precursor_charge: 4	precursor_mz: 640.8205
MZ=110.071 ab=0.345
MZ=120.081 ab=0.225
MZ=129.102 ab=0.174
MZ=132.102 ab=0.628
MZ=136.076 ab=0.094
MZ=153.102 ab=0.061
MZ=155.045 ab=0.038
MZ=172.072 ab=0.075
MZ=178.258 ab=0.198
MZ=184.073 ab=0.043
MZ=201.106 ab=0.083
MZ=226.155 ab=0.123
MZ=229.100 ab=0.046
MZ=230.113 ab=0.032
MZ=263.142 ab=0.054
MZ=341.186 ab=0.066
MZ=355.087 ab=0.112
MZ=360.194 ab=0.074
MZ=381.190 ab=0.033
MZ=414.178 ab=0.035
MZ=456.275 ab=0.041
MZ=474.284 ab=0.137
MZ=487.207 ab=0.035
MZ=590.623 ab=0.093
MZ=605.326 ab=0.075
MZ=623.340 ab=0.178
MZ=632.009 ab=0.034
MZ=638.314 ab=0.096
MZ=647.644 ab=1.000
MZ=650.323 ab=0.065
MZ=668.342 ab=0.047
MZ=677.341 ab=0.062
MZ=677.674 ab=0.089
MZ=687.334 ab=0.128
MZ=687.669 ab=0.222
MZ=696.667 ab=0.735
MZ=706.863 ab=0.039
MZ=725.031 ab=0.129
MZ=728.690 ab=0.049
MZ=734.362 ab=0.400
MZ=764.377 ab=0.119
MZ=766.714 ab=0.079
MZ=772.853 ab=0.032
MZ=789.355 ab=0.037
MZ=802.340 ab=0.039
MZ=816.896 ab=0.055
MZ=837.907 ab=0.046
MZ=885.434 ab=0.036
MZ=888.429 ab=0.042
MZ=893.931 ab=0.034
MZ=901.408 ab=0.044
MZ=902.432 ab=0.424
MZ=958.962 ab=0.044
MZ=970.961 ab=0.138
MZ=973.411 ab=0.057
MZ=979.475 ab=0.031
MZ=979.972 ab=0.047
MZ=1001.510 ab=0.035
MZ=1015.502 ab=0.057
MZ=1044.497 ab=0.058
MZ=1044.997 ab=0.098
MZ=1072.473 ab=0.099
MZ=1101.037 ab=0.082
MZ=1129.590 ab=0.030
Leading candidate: GNPKSDEMNVKVLDFEHFLPML
ID confidence: 0.99
Modified residues: none
Calculated mass: 2559.2502 Da
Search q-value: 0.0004
From protein: Myosin light polypeptide 6 (MYL6, P60660)
Residues: 53-74
Neutral mass: 2559.253 Da
Order not fixed by the main ion series: G1-N2, P3-N9, K11-V12
Identified fragments:
b17^3+: 647.644
b18^3+: 696.667
y1: 132.102
b16^2+: 902.432
b19^3+: 734.362
imm(H): 110.071
imm(F): 120.081
b17^2+: 970.961
int. PK: 226.155
b14^2+: 764.377
b10: 1072.473
b18^2+ M+1: 1044.997
int. PM-CO: 201.106
b19^2+: 1101.037
b20^3+: 766.714
b2: 172.072
y3: 360.194
b12^2+: 650.323
b18^2+: 1044.497
y8-H2O: 1015.502
b9: 973.411
y2: 263.142
b15^2+: 837.907
int. PM: 229.100
b13^2+: 706.863
b2-NH3: 155.045
b9^2+: 487.207
int. FEH: 414.178

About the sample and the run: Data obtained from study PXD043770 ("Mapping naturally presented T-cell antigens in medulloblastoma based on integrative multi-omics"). The sample analysed here came from Homo sapiens. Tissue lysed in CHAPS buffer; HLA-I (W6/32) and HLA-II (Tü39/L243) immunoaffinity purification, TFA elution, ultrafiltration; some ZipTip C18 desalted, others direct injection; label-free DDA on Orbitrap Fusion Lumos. Sample details: material: brain tumor tissue; clinical group: medulloblastoma; extract: HLA class II immunoprecipitation (Tü39 and L243). Digestion protocol: none (no protease). MS/MS on Orbitrap Fusion Lumos, fragmentation by HCD.